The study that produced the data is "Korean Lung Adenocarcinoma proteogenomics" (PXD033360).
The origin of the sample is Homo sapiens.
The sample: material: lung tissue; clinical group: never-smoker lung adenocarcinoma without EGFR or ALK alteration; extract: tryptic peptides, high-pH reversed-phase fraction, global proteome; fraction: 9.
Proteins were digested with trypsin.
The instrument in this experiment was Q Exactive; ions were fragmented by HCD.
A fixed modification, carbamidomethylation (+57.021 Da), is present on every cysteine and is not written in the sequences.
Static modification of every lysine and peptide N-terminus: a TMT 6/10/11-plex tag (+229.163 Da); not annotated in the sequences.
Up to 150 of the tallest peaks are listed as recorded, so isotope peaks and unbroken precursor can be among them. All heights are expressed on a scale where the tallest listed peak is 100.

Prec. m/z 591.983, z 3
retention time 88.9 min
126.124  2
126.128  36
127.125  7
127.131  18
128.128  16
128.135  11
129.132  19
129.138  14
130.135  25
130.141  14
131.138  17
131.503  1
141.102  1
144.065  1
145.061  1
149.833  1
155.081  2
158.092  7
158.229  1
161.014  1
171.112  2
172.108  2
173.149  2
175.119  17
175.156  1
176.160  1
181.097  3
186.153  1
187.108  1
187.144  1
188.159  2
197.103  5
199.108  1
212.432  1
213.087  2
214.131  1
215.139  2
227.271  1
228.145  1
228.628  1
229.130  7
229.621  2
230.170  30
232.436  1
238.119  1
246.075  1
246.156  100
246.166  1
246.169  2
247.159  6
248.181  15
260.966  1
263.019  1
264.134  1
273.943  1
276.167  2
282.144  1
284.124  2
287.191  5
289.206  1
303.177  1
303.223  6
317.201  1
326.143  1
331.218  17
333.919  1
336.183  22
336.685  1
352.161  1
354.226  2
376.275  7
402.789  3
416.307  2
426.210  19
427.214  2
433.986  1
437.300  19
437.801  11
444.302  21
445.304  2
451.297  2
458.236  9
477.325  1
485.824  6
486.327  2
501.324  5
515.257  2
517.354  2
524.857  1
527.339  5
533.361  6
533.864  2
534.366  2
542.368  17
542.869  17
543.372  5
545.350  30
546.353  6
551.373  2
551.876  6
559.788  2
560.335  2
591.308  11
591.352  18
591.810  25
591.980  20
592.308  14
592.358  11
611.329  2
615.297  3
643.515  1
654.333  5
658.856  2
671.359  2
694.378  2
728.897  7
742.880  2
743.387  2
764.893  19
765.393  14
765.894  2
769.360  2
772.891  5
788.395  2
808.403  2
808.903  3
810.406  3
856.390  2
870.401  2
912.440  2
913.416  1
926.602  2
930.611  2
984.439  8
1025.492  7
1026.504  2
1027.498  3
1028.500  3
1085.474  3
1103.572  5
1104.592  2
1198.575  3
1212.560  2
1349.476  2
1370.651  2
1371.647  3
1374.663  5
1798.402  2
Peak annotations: y1 +R at 175.119 | y2 +A at 246.156 | y3 2+ +D at 181.097 | y4 +P at 458.236 | y4 2+ at 229.621 | y6 +GR at 671.359 | y6 2+ at 336.183 | y12 2+ at 615.297 | b1 +T at 331.218 | b2 +I at 444.302 | b3 +T at 545.350 | b9 at 1103.572 | b11 2+ +GR at 658.856 | b13 2+ +PD at 764.893 | y1-NH3 at 158.092 | y2-H2O at 228.145 | y2-NH3 at 229.130 | y6-NH3 at 654.333 | y7-NH3 at 769.360 | y8-NH3 at 856.390 | y9-NH3 at 913.416 | y12-NH3 at 1212.560 | b3-H2O at 527.339 | a1 at 303.223 | a2 at 416.307 | a3 at 517.354 | precursor 3+ at 591.980 | int(GS) at 145.061 | int(TP-CO) at 171.112 | int(IT-CO) at 187.144 | int(TP) at 199.108 | int(PD) at 213.087 | int(GR) at 214.131 | int(IT) at 215.139 | int(PDA) at 284.124 | int(DGRP) at 426.210 | intact tag at 230.170 | reporter ion at 126.124 | reporter ion at 126.128 | reporter ion at 127.125 | reporter ion at 127.131 | reporter ion at 128.128 | reporter ion at 128.135 | reporter ion at 129.132 | reporter ion at 129.138 | reporter ion at 130.135 | reporter ion at 130.141 | reporter ion at 131.138 | y2 isotope at 247.159 | y6 2+ isotope at 336.685 | int(DGRP) isotope at 427.214 | b2 isotope at 445.304 | b3 isotope at 546.353 | b13 2+ isotope at 765.393 | b13 2+ 2nd isotope at 765.894
What it could be:
- TITPTTGSDGRPDAR, almost certain
Modifications: only the fixed ones | Molecular formula: C70[13C]4H125N22[15N]O27 | Share of listed intensity explained: 63% | Bonds covered: 8 of 14 | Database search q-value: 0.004 | From protein: Dipeptidyl peptidase 3 (DPP3, Q9NY33) | Location: 588-602 | Organism: Homo sapiens | Precursor neutral mass: 1772.927 Da | Order not fixed by the main ion series: P4-D9, G10-R11